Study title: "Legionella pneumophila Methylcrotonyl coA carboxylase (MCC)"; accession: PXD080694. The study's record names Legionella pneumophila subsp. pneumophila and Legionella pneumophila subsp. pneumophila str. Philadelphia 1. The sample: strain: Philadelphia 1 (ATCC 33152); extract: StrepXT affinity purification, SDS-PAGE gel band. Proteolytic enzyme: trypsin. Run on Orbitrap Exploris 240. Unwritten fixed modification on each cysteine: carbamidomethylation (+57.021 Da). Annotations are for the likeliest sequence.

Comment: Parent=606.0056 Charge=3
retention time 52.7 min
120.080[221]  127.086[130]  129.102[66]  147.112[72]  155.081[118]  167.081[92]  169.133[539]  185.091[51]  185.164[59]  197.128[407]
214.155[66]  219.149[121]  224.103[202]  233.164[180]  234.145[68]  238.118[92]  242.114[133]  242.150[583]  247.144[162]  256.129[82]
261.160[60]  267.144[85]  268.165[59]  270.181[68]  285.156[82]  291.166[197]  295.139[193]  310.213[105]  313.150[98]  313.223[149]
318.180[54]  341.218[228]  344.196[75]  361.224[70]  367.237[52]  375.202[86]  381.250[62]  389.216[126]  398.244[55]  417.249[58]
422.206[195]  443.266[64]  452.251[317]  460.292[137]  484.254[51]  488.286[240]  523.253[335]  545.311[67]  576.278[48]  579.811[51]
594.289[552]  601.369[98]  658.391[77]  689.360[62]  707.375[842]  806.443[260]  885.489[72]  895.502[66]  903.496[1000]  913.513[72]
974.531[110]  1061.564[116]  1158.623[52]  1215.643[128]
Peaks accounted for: immonium F at 120.080 | int(GP-28) at 127.086 | y1-18 at 129.102 | y1 at 147.112 | int(GP) at 155.081 | int(PS-18) at 167.081 | int(PV-28) at 169.133 | int(PS) at 185.091 | int(PV) at 197.128 | a3 at 214.155 | int(VF-28) at 219.149 | int(GPS-18) at 224.103 | int(FI-28) at 233.164 | y2 at 234.145 | int(PSA-18) at 238.118 | int(GPS) at 242.114 | b3 at 242.150 | int(VF) at 247.144 | int(PSA) at 256.129 | int(FI) at 261.160 | int(IGP) at 268.165 | int(GIV) at 270.181 | y3 at 291.166 | int(PVI) at 310.213 | int(GPSA) at 313.150 | a4 at 313.223 | int(FIG) at 318.180 | b4 at 341.218 | int(APVI) at 381.250 | int(GIVF) at 417.249 | y4 at 422.206 | y9(2+) at 452.251 | a5 at 460.292 | b5 at 488.286 | y5 at 523.253 | y6-18 at 576.278 | y12(2+) at 579.811 | y6 at 594.289 | b6 at 601.369 | b7 at 658.391 | y7-18 at 689.360 | y7 at 707.375 | y8 at 806.443 | y9-18 at 885.489 | b10-18 at 895.502 | y9 at 903.496 | b10 at 913.513 | y10 at 974.531 | y11 at 1061.564 | y12 at 1158.623 | y13 at 1215.643
Proposed peptide: AGIVFIGPSAPVIATMGSK
Posterior probability: 99%
Alternatives: nothing close
Modifications: none
Calculated monoisotopic mass: 1814.9964 Da
Mass error: -0.8 ppm
Intensity explained: 90%
Backbone bonds with an ion: 16 of 18
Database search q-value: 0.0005
From protein: Biotin carboxylase (lpg2664, Q5ZS55)
Residues: 97-115